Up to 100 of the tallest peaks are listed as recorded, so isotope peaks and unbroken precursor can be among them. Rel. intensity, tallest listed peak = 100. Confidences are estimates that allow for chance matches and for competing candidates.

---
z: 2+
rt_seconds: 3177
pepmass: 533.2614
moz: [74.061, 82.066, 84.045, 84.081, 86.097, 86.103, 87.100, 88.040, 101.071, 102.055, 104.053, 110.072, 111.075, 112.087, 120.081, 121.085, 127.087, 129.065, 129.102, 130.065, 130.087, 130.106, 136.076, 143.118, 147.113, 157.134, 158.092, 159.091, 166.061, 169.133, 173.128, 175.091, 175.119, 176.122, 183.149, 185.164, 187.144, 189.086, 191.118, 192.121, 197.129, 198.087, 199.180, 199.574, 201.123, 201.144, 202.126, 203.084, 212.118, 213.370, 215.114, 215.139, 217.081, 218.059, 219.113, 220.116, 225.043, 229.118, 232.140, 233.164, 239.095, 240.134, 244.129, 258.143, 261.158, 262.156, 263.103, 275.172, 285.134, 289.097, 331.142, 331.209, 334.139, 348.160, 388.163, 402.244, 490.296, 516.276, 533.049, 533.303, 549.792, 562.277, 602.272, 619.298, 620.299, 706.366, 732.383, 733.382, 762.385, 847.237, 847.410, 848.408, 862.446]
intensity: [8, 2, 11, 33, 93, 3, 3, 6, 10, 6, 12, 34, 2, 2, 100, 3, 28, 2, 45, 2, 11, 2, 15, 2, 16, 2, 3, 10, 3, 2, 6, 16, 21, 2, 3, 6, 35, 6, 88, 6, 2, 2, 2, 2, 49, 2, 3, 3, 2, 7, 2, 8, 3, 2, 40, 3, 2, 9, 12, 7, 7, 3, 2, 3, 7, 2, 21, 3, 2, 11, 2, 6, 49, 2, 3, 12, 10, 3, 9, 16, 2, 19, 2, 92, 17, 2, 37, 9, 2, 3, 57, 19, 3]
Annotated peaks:
- immonium F, 120.081
- immonium L/I, 86.097
- y6+, 619.298
- a2+, 191.118
- y8+, 847.410
- b3+, 334.139
- DI-CO internal, 201.123
- b2+, 219.113
- y7+, 732.383
- FD internal, 263.103
- y1+, 175.119
- y5+, 562.277
- y8+ M+1, 848.408
- y6+ M+1, 620.299
- y2+, 232.140
- y4+, 402.244
- GC[+57.0215]A internal, 289.097
- DI internal, 229.118
- y7+ M+1, 733.382
- a2+ M+1, 192.121
- y3+, 331.209
- immonium D, 88.040
- immonium F M+1, 121.085
- immonium L/I M+1, 87.100
- y1-NH3+, 158.092
- GC[+57.0215]AV internal, 388.163
- DI-CO internal M+1, 202.126
- b2+ M+1, 220.116
- immonium R-NH3, 112.087
- IGC[+57.0215] internal, 331.142
- y2-NH3+, 215.114
- y6-NH3+, 602.272
- y1+ M+1, 176.122
- GC[+57.0215] internal, 218.059
Ranked matches:
* AFDIGC[+57.0215]AVGR 99%
Elemental formula: C45H72N14O14S | Theoretical neutral mass: 1064.5073 Da | Precursor mass error: +0.9 ppm | From protein: Methyltransferase type 11 domain-containing protein (DPMN_101365, A0A9D4R9N1) | Organism: Dreissena polymorpha | Neutral mass: 1064.508 Da | Order not fixed by the main ion series: A1-F2

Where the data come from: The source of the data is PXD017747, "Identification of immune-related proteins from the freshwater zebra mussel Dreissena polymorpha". Species sampled: Dreissena polymorpha. The peptides result from digestion with trypsin. Measured on Q Exactive HF.